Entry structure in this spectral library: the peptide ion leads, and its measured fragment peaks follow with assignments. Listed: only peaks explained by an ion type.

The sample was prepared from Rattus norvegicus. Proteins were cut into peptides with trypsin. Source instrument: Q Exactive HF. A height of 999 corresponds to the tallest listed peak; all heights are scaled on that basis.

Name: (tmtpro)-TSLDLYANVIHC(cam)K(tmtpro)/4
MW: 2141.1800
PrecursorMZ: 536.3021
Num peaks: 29
110.071 175 imm H
136.076 497 imm Y
186.087 125 int(AN)
186.124 58 int(NV-28)
201.123 107 int(SL)
207.113 45 int(YA-28)
214.119 46 int(NV)
229.118 103 int(LD)
235.108 46 int(YA)
251.151 47 int(IH)
285.156 134 int(ANV)
305.215 54 cleaved tag
349.151 150 int(YAN)
448.219 80 int(YANV)
451.320 203 y1
493.294 341 b2
606.378 79 b3
611.351 585 y2
721.405 682 b4
748.409 999 y3
806.494 55 a5
834.489 127 b5
861.493 321 y4
960.562 75 y5
1074.605 146 y6
1145.642 330 y7
1308.705 270 y8
1421.789 77 y9
1536.815 45 y10
Posterior probability: 99%